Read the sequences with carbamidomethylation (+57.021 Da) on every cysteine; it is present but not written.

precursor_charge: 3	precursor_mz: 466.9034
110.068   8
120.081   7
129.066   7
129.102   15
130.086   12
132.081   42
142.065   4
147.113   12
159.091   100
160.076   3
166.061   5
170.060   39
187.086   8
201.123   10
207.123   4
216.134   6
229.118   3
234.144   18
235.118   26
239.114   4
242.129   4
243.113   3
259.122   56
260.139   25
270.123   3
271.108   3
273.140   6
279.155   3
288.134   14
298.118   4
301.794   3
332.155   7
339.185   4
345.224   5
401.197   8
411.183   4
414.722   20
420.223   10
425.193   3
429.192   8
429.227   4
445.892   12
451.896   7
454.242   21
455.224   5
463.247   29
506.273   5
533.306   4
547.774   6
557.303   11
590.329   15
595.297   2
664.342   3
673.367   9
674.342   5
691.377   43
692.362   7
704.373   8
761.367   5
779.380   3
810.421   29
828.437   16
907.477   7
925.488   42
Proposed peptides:
1. WTWPHTGLWSK (high, 99%)
PTMs: none
Monoisotopic mass: 1397.6881 Da
Explained intensity: 60%
Bond coverage: 9 of 10
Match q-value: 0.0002
Organism: Sordaria macrospora
Observed mass: 1397.688 Da
Cleavage: one end was not made by the enzyme
Peak labels:
110.068   8 (none)
120.081   7 (none)
129.066   7 (none)
129.102   15 (y1-H2O)
130.086   12 (y1-NH3)
132.081   42 (none)
142.065   4 (none)
147.113   12 (y1)
159.091   100 (imm. W)
160.076   3 (none)
166.061   5 (none)
170.060   39 (none)
187.086   8 (none)
201.123   10 (none)
207.123   4 (internal PH-CO)
216.134   6 (y2-H2O)
229.118   3 (none)
234.144   18 (y2)
235.118   26 (internal PH)
239.114   4 (internal HT)
242.129   4 (none)
243.113   3 (none)
259.122   56 (none)
260.139   25 (a2)
270.123   3 (b2-H2O)
271.108   3 (none)
273.140   6 (none)
279.155   3 (none)
288.134   14 (b2)
298.118   4 (none)
301.794   3 (none)
332.155   7 (none)
339.185   4 (none)
345.224   5 (none)
401.197   8 (none)
411.183   4 (none)
414.722   20 (y7²⁺)
420.223   10 (y3)
425.193   3 (none)
429.192   8 (none)
429.227   4 (none)
445.892   12 (none)
451.896   7 (none)
454.242   21 (y8-H2O²⁺)
455.224   5 (none)
463.247   29 (y8²⁺)
506.273   5 (internal PHTGL)
533.306   4 (y4)
547.774   6 (y9-NH3²⁺)
557.303   11 (none)
590.329   15 (y5)
595.297   2 (none)
664.342   3 (none)
673.367   9 (y6-H2O)
674.342   5 (none)
691.377   43 (y6)
692.362   7 (none)
704.373   8 (none)
761.367   5 (none)
779.380   3 (none)
810.421   29 (y7-H2O)
828.437   16 (y7)
907.477   7 (y8-H2O)
925.488   42 (y8)

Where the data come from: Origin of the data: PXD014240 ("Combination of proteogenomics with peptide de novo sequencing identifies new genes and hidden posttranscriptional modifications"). The sample was sourced from Sordaria macrospora. Sample details: strain: R19027 (wild type); genotype: wild type; genome: PRJNA391581; material: mycelium; time: 7 days; medium: BMM liquid medium; method: trypsin digestion, pH 8. Enzyme: trypsin.